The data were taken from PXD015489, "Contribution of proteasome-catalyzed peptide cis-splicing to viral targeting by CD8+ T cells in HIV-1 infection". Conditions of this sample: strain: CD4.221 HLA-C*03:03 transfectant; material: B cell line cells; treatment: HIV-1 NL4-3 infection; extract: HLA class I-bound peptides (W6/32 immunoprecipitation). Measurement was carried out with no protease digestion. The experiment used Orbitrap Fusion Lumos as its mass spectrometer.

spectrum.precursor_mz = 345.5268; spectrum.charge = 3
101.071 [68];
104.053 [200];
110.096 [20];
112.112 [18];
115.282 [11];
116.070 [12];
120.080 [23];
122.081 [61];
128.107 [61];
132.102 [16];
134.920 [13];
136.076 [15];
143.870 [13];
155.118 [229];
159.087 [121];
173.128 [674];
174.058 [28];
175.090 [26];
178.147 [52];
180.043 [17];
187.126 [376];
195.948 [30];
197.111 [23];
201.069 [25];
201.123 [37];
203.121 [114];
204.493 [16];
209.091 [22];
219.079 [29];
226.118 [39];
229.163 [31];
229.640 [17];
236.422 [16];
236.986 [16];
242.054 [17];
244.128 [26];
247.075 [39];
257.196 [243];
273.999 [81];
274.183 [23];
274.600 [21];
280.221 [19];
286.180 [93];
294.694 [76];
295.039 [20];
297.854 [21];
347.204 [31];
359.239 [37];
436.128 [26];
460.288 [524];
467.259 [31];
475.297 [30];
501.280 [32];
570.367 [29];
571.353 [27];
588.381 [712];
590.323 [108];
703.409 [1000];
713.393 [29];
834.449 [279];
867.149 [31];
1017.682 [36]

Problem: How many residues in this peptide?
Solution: It contains 9 residues.

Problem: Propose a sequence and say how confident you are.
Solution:
1. TVMDKTRAL, 99%

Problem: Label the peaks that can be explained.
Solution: 104.053 imm M; 132.102 y1; 173.128 a2; 201.123 b2; 219.079 MD-28 internal; 244.128 DK internal; 247.075 MD internal; 286.180 y5-17^2; 294.694 y5^2; 359.239 y3; 460.288 y4; 467.259 y8^2; 501.280 DKTR internal; 570.367 y5-18; 571.353 y5-17; 588.381 y5; 703.409 y6; 834.449 y7

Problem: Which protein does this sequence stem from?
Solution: Caspase recruitment domain-containing protein 16 (CARD16, Q5EG05), residues 49 to 57 (shared; other genes: 1).

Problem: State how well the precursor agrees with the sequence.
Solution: The calculated value is m/z 345.5269, and the resulting error is -0.4 ppm.

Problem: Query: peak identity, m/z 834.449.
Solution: The peak at m/z 834.449 comes from y7, that is, the last 7 residues (MDKTRAL), charge 1+.

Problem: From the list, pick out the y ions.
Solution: y1, y3, y4, y5, y6, y7 and y8.